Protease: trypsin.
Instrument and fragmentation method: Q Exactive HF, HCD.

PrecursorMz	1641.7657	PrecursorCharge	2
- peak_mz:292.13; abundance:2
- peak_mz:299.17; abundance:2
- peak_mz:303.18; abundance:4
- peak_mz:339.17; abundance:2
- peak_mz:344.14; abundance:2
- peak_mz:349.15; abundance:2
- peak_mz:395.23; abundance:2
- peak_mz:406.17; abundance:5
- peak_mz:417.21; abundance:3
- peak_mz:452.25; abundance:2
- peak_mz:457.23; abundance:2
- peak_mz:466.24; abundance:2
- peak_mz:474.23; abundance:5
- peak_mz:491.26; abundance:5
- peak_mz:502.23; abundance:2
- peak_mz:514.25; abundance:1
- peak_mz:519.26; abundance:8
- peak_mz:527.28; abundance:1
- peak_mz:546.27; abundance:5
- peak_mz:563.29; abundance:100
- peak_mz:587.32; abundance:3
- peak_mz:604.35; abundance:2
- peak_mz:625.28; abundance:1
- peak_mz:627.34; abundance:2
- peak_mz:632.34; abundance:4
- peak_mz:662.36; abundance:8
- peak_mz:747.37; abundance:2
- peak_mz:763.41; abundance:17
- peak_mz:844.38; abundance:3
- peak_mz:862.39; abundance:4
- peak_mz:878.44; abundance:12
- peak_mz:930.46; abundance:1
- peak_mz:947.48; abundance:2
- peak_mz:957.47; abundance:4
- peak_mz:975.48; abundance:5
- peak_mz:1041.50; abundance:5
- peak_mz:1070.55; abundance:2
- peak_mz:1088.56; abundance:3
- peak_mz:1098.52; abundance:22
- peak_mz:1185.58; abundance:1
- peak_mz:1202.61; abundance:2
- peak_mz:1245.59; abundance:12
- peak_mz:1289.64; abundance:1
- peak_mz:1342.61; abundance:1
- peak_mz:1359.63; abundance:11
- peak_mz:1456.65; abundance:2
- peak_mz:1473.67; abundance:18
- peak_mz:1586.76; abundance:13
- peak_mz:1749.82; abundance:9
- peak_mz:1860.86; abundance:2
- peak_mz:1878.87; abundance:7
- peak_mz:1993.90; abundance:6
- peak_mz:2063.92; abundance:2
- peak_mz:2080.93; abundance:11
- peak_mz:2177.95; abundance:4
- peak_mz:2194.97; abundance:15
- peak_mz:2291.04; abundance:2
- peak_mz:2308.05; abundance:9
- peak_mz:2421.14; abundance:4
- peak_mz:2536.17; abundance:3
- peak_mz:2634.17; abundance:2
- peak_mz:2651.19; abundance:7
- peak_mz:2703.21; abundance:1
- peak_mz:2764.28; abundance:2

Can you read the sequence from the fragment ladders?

The neutral mass calculated from the precursor m/z 1641.7657 and charge 2+ is 3281.517 Da.

y series, read from the C-terminus, starting from water plus a proton (19.018):
y2 303.18: +284.16 = a gap (could be Q + R, in either order)
y3 466.24: +163.06 = Y
y4 563.29: +97.05 = P
y5 662.36: +99.07 = V
y6 763.41: +101.05 = T
y7 878.44: +115.03 = D
y8 1041.50: +163.06 = Y
y9 1098.52: +57.02 = G
y10 1245.59: +147.07 = F
y11 1359.63: +114.04 = N
y12 1473.67: +114.04 = N
y13 1586.76: +113.09 = L/I
y14 1749.82: +163.06 = Y
y15 1878.87: +129.05 = E
y16 1993.90: +115.03 = D
y17 2080.93: +87.03 = S
y18 2194.97: +114.04 = N
y19 2308.05: +113.08 = L/I
y20 2421.14: +113.09 = L/I
y21 2536.17: +115.03 = D
y22 2651.19: +115.02 = D
y23 2764.28: +113.09 = L/I
Between the last y ion and the whole peptide (MH+): 518.24 = an open gap

The b-ion series, read from the N-terminus, with a start of 1.007 (one proton):
b? 349.15: +348.14 = an open gap
b? 406.17: +57.02 = G
b? 519.26: +113.09 = L/I
b? 632.34: +113.08 = L/I
b? 747.37: +115.03 = D
b? 862.39: +115.02 = D
b? 975.48: +113.09 = L/I
b? 1088.56: +113.08 = L/I
b? 1202.61: +114.05 = N
b? 1289.64: +87.03 = S

So far the sequence reads <348.14>GLLDDLLNSDEYLNNFGYDTVPY<284.16>, with masses in place of the unread parts. L = Leu or Ile.

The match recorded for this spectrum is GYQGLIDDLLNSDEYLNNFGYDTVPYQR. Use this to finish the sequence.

The gap of 348.14 is GYQ, calculated 348.143.
The gap of 284.16 is QR, calculated 284.160.
The whole peptide comes to 3281.515 Da, against 3281.517 measured.

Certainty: almost certain
Fragment matches:
303.18 → y2+
466.24 → y3+
563.29 → y4+
662.36 → y5+
763.41 → y6+
878.44 → y7+
1041.50 → y8+
1098.52 → y9+
1245.59 → y10+
1359.63 → y11+
1473.67 → y12+
1586.76 → y13+
1749.82 → y14+
1878.87 → y15+
1993.90 → y16+
2080.93 → y17+
2194.97 → y18+
2308.05 → y19+
2421.14 → y20+
2536.17 → y21+
2651.19 → y22+
2764.28 → y23+
349.15 → b3+
406.17 → b4+
519.26 → b5+
632.34 → b6+
747.37 → b7+
862.39 → b8+
975.48 → b9+
1088.56 → b10+
1202.61 → b11+
1289.64 → b12+
546.27 → y4-NH3+
1342.61 → y11-NH3+
1456.65 → y12-NH3+
1860.86 → y15-H2O+
2177.95 → y18-NH3+
2291.04 → y19-NH3+
2634.17 → y22-NH3+
502.23 → b5-NH3+
844.38 → b8-H2O+
957.47 → b9-H2O+
1070.55 → b10-H2O+
1185.58 → b11-NH3+
2703.21 → b24-NH3+
491.26 → a5+
604.35 → a6+
947.48 → a9+
292.13 → internal YQ
299.17 → internal QGL
344.14 → internal IDD
457.23 → internal LIDD